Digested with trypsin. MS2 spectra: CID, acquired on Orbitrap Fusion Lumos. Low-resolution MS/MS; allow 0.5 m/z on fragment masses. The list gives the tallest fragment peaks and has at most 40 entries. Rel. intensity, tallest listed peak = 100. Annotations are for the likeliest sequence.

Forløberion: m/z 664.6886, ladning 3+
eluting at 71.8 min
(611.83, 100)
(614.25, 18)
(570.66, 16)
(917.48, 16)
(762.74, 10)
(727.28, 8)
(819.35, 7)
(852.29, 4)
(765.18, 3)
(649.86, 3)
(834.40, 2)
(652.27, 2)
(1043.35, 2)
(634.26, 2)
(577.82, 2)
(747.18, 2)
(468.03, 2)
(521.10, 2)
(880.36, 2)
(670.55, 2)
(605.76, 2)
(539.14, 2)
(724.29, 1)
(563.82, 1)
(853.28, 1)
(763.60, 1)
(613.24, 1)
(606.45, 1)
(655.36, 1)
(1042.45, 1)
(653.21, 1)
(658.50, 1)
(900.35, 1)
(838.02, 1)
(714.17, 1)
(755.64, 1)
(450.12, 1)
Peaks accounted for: 468.03 [b5]; 570.66 [y10++]; 611.83 [y17+++]; 614.25 [y11++]; 634.26 [b7-H2O]; 652.27 [b7]; 653.21 [b7 isotope]; 727.28 [y13++]; 747.18 [b8-H2O]; 762.74 [y14++]; 819.35 [y15++]; 834.40 [b9-H2O]; 852.29 [b9]; 853.28 [b9 isotope]; 917.48 [y17++]
Suggested sequence: GTPVLALISNNEEVAAHTR - 90%
PTMs: none
Molecular formula: C85H142N26O29
Calculated monoisotopic mass: 1991.0436 Da
Bond coverage: 7 of 18
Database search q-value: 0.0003
Observed mass: 1991.044 Da
Order not shown by the fragments: G1-T2, P3-V4, N10-R19